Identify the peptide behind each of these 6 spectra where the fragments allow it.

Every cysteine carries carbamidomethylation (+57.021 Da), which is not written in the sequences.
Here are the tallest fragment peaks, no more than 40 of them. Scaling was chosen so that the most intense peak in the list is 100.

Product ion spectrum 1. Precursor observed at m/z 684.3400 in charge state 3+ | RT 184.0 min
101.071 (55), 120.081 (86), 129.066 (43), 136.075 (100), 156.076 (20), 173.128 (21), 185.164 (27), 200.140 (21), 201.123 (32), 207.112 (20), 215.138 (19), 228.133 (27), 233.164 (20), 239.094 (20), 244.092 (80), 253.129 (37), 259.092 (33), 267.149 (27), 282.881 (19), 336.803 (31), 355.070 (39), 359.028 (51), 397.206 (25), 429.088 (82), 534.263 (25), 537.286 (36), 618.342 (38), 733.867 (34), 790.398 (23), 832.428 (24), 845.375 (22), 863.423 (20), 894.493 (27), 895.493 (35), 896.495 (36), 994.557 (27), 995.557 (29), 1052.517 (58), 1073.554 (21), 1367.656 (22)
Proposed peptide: GADLN[Deamidated]LVDSLGYNALHYSK
Confidence in the match: fairly high
Cleavages seen: 9 of 18
Marked peaks:
mz,ion
101.07,a2
129.07,b2
136.08,Y immonium
244.09,b3
397.21,y3
534.26,y4
733.87,y13(2+)
790.40,y14(2+)
832.43,y7
1052.52,y9
1367.66,y12

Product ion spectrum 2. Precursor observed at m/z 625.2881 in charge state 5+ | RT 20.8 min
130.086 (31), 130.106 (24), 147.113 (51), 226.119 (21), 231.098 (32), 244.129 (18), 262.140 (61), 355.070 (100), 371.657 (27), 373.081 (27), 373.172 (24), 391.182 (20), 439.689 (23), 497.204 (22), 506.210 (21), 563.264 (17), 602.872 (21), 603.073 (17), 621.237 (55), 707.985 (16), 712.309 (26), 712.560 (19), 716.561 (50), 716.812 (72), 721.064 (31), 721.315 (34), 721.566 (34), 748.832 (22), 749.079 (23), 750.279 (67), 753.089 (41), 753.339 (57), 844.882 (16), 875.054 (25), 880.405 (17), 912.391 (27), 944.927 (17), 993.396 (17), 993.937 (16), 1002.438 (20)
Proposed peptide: LKEEEEDKKRKEEEEAEDKEDDEDK
Confidence in the match: fairly high
Cleavages seen: 10 of 24
Marked peaks:
mz,ion
130.09,y1-NH3
147.11,y1
244.13,y2-H2O
262.14,y2
373.17,y3-H2O
391.18,y3
439.69,y7(2+)
497.20,y8(2+)
506.21,y4
621.24,y5
707.99,y17(3+)
750.28,y6
875.05,y21(3+)
993.40,y8

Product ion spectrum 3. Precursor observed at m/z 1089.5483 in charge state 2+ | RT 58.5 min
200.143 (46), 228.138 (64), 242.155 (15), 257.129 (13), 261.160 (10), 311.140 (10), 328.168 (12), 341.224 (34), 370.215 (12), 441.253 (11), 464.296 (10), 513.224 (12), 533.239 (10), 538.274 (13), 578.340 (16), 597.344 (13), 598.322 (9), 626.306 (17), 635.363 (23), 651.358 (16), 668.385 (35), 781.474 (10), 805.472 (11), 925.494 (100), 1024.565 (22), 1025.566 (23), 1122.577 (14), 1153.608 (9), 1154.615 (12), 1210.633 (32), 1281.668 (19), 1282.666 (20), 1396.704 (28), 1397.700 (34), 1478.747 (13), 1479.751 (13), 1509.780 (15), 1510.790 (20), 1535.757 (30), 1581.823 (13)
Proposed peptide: NIIQQAIDAGEVPSYNAFVK at M+1
Confidence in the match: fairly high
Cleavages seen: 12 of 19
Marked peaks:
mz,ion
200.14,a2
228.14,b2
242.16,internal-IQ
257.13,internal-QQ
328.17,internal-QQA
341.22,b3
370.22,internal-IQQ
441.25,internal-IQQA
464.30,y4
578.34,y5
597.34,b5
651.36,b6-NH3
668.39,b6
781.47,b7
925.49,y8
1024.57,y9
1025.57,y9 13C
1153.61,y10
1154.62,y10 13C
1210.63,y11
1281.67,y12
1282.67,y12 13C
1396.70,y13
1397.70,y13 13C
1509.78,y14
1510.79,y14 13C
1581.82,b15-H2O

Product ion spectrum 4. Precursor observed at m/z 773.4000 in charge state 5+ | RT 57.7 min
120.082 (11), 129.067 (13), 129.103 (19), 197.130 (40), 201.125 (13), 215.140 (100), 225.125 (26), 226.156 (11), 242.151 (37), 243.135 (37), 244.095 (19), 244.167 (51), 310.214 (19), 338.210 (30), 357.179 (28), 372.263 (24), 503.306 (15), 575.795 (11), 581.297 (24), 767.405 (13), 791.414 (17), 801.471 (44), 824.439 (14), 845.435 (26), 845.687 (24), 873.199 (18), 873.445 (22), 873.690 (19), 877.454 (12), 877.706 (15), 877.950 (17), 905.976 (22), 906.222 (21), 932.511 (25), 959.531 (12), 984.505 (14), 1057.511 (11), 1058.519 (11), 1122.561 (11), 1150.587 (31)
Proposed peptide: EIIQDVTLHDLDVAN[Deamidated]ARPQGGQDILSMMGQLMKPK
Confidence in the match: very low
Close rivals: EIIQDVTLHDLDVANARPQ[Deamidated]GGQDILSMMGQLMKPK, very low; EIIQDVTLHDLDVANARPQGGQ[Deamidated]DILSMMGQLMKPK, very low
Positional isomers that this scan does not fully resolve.
Marked peaks, assuming the first:
mz,ion
129.10,y1-H2O
201.13,internal-VT
215.14,a2
225.13,b2-H2O
226.16,y2-H2O
242.15,internal-IQ
243.14,b2
244.10,internal-QD
244.17,y2
338.21,b3-H2O
357.18,internal-IQD
372.26,y3
503.31,y4
575.80,y10(2+)
581.30,b5-H2O
791.41,b22(3+)
801.47,y7
824.44,y23(3+)
932.51,y8
984.51,y27(3+)
1122.56,b21(2+)
1150.59,y10

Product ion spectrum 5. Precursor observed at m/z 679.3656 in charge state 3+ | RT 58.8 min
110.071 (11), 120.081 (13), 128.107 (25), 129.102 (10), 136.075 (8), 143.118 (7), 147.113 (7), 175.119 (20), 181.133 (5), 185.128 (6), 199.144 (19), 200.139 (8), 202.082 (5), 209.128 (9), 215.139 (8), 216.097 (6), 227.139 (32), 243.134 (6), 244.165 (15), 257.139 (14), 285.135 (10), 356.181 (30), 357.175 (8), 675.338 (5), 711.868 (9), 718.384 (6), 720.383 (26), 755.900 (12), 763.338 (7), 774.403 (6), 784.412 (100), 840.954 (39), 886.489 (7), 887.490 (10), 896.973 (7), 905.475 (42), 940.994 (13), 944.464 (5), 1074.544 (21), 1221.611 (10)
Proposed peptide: [Acetyl]-LAEIGAPIQGNREELVER
Confidence in the match: fairly high
Cleavages seen: 8 of 17
Marked peaks:
mz,ion
128.11,a1
175.12,y1
199.14,a2
209.13,b2-H2O
215.14,internal-EI-CO
227.14,b2
243.13,internal-EI
356.18,b3
711.87,y12-NH3(2+)
720.38,y12(2+)
755.90,y13(2+)
774.40,y6
784.41,y14(2+)
840.95,y15(2+)
905.48,y16(2+)
940.99,y17(2+)

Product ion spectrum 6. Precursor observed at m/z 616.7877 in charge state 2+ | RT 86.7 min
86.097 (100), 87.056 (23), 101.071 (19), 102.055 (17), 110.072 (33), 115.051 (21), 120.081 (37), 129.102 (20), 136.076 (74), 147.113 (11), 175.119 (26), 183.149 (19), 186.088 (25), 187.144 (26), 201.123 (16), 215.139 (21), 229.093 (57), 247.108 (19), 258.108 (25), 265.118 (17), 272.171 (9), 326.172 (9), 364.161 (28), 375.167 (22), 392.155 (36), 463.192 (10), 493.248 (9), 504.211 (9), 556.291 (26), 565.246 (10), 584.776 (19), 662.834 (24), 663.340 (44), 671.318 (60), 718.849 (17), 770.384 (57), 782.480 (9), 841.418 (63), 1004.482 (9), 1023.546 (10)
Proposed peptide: [Carbamyl]-ANYAVDAYFR
Confidence in the match: high
Cleavages seen: 7 of 9
Marked peaks:
mz,ion
87.06,a1
115.05,b1
120.08,F immonium
136.08,Y immonium
175.12,y1
229.09,b2
364.16,a3
392.16,b3
463.19,b4
556.29,y4
671.32,y5
770.38,y6
841.42,y7
1004.48,y8

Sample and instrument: Biological source: Homo sapiens. Proteins were digested with trypsin. Fragmented by HCD.